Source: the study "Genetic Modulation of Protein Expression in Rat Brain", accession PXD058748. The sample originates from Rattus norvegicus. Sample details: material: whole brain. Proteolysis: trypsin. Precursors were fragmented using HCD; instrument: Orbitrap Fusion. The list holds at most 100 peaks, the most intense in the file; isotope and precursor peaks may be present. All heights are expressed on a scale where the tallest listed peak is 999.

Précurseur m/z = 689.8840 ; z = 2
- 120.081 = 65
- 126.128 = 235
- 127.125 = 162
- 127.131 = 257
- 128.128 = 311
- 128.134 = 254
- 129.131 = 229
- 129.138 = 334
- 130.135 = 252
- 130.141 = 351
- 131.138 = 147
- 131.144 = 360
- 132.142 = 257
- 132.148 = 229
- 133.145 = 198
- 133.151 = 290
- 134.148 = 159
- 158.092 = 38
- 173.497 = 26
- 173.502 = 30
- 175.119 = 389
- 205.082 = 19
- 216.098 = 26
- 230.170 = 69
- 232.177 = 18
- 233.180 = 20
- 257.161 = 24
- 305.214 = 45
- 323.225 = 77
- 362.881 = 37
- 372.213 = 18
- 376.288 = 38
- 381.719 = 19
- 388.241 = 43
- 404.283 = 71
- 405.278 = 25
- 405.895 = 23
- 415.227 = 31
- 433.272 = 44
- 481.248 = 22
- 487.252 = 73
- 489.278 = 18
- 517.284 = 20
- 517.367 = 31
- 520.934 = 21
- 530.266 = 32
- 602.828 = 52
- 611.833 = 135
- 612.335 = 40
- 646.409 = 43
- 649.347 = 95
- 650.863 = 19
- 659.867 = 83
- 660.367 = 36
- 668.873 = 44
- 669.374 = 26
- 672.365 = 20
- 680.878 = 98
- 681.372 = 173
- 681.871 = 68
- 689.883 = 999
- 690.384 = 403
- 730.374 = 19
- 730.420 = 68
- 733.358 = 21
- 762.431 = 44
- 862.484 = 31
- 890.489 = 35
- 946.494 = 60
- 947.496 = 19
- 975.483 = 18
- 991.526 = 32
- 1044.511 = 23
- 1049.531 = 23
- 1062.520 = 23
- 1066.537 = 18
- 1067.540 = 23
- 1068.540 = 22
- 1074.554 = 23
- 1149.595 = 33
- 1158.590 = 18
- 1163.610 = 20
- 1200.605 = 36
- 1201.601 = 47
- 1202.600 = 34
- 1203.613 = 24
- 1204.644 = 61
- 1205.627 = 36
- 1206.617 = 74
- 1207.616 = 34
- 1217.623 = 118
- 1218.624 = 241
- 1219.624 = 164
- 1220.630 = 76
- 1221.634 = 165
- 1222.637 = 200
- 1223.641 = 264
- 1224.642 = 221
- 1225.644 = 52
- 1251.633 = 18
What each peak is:
126.128,reporter ion
127.125,reporter ion
127.131,reporter ion
128.128,reporter ion
128.134,reporter ion
129.131,reporter ion
129.138,reporter ion
130.135,reporter ion
130.141,reporter ion
131.138,reporter ion
131.144,reporter ion
132.142,reporter ion
132.148,reporter ion
133.145,reporter ion
133.151,reporter ion
134.148,reporter ion
158.092,y1-NH3
175.119,y1
305.214,cleaved tag
376.288,a1
388.241,y3
404.283,b1
517.284,y4
517.367,b2
602.828,b8^2
646.409,b3
680.878,precursor-H2O^2
681.372,precursor-NH3^2
681.871,precursor-NH3^2 13C
689.883,precursor^2
690.384,precursor^2 13C
733.358,y6
862.484,b5
975.483,y8
991.526,b6
1204.644,b8
Proposed peptides:
- [TMTpro]-VLESEEGRR - 99%
Mods: a TMTpro tag on the N-terminus; Calculated mass: 1377.7537 Da; Explained intensity: 66%; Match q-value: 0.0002; Protein: Sphingomyelin phosphodiesterase 3 (Smpd3, O35049); Position in protein: 569-577; Order taken from the database: S4-E5, G7-R8